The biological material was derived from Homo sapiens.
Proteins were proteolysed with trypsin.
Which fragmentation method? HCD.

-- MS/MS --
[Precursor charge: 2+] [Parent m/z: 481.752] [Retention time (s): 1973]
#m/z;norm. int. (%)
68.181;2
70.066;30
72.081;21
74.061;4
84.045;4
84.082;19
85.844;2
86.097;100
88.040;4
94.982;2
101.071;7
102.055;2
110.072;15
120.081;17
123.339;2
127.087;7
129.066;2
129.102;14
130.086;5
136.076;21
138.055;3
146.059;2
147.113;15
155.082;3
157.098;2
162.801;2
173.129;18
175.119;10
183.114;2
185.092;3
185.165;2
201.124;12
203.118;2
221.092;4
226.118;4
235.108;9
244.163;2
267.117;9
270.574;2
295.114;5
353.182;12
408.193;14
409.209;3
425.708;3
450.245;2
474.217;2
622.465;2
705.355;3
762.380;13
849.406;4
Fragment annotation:
immonium L/I 86.097
immonium P 70.066
immonium K-NH3 84.082
a2 173.129
immonium F 120.081
y1 147.113
y1-H2O 129.102
y7 762.380
y6²⁺ 353.182
b2 201.124
immonium Q 101.071
int GP-CO 127.087
y1-NH3 130.086
y8 849.406
int PQ 226.118
immonium Q-NH3 84.045
immonium D 88.040
y3 409.209
y6 705.355
int GP 155.082
b2-H2O 183.114
Sequence: LSGPQAFDK
Certainty: confident, 99%
Elemental formula: C43H67N11O14; Theoretical neutral mass: 961.4869 Da; Cleavages seen: 5 of 8; Stretches of unproven order: P4-A6, F7-D8